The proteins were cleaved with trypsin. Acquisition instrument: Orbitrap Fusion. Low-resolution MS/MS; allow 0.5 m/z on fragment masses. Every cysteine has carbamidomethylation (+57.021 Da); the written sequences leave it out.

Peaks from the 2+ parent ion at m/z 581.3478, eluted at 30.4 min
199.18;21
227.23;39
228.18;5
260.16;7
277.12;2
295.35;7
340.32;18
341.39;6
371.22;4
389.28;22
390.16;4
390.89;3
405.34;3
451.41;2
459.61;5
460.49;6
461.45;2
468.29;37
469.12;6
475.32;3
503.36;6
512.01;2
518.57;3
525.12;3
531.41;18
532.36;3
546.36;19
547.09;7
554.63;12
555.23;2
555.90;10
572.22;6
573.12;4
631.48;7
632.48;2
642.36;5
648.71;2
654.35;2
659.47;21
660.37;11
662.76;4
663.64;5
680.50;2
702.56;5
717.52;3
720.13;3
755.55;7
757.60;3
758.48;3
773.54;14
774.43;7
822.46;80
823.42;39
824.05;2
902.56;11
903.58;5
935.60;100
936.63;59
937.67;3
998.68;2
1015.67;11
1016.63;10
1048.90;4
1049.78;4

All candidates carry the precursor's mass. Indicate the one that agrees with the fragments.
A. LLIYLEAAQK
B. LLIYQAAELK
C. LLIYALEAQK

The answer is B, LLIYQAAELK.

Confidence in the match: very high
Explained peaks:
ion	m/z
a2	199.18
b2	227.23
y2	260.16
b3	340.32
y3-H2O	371.22
y3	389.28
y3 M+1	390.16
y4	460.49
y4 M+1	461.45
y8²⁺	468.29
a4	475.32
b4	503.36
y5	531.41
y5 M+1	532.36
b5	631.48
b5 M+1	632.48
y6-NH3	642.36
y6	659.47
y6 M+1	660.37
b6	702.56
b7-H2O	755.55
b7	773.54
b7 M+1	774.43
y7	822.46
y7 M+1	823.42
b8	902.56
b8 M+1	903.58
y8	935.60
y8 M+1	936.63
b9-NH3	998.68
b9	1015.67